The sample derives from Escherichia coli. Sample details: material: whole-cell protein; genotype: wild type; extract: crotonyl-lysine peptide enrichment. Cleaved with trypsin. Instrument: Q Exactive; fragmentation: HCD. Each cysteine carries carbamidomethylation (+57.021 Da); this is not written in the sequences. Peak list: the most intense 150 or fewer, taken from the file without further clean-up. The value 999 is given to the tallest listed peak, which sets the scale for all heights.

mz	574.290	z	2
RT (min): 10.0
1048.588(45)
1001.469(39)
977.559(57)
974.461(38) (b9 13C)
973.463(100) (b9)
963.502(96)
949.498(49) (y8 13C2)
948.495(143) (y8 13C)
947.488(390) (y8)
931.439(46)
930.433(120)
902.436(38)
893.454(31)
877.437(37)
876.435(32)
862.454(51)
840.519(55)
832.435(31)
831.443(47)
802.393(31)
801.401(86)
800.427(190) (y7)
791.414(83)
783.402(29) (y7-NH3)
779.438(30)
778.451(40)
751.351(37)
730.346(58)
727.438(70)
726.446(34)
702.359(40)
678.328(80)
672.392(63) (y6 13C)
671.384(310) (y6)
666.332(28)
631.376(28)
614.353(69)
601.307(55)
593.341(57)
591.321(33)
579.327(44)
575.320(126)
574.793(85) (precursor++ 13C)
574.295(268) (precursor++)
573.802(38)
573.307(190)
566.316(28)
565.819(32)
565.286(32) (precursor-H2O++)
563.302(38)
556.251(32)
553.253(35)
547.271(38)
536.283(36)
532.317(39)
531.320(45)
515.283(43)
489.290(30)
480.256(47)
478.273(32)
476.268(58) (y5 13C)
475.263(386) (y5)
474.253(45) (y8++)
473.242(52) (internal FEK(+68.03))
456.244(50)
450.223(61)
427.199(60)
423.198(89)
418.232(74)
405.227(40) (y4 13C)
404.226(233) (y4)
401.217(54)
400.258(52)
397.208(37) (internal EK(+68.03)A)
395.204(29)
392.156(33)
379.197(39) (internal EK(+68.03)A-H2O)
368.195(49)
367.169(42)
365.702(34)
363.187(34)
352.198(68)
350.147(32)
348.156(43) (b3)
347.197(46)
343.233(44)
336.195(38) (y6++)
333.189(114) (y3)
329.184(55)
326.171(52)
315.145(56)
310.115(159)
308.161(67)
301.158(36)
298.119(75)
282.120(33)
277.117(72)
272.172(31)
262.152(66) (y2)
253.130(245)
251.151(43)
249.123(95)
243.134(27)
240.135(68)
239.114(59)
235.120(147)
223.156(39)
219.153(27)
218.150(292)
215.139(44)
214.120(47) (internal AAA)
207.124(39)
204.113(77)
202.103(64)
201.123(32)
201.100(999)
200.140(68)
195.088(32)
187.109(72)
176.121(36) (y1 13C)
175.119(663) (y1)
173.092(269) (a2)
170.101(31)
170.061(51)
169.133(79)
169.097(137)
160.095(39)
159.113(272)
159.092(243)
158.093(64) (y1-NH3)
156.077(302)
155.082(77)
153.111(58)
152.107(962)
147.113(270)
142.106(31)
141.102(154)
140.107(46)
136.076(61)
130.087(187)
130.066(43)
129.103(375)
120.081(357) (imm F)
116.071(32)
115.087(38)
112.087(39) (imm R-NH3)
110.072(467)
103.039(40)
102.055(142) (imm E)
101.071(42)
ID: AEFEK(+68.03)AAASR [high, 99%]
Share of listed intensity explained: 30% | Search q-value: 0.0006 | Source protein: Superoxide dismutase [Mn] (sodA, P66828) | Organism: Escherichia coli | Precursor neutral mass: 1146.565 Da